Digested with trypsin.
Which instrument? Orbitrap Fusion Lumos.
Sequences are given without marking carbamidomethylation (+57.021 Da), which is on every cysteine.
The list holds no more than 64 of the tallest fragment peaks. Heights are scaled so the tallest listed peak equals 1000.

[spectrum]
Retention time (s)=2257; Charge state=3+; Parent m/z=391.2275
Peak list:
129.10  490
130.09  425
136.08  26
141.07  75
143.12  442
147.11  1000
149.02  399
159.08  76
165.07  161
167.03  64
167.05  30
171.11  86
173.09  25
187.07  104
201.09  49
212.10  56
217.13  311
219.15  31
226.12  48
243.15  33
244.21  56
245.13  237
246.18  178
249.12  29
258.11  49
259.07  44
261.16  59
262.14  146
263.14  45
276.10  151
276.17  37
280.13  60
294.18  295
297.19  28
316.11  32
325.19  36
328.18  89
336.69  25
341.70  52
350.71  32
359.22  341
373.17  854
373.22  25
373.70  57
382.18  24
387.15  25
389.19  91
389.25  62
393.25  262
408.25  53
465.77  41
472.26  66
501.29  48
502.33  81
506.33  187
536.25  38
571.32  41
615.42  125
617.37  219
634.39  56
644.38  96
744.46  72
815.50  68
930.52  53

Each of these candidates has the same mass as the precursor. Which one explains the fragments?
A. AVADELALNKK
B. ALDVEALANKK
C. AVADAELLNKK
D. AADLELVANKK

It's C: AVADAELLNKK. Counting the matched b and y ions gives 9 for A, 2 for B, 11 for C and 3 for D.

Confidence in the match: very strong, 99%
Explained peaks:
y1	147.11
y1-H2O	129.10
a2	143.12
y1-NH3	130.09
y5	615.42
b2	171.11
y4	502.33
y6	744.46
y7	815.50
y3	389.25
y7++	408.25
y8	930.52
int(ADA)	258.11
y9++	501.29
y8++	465.77
int(DAE)	316.11
int(ADAE)	387.15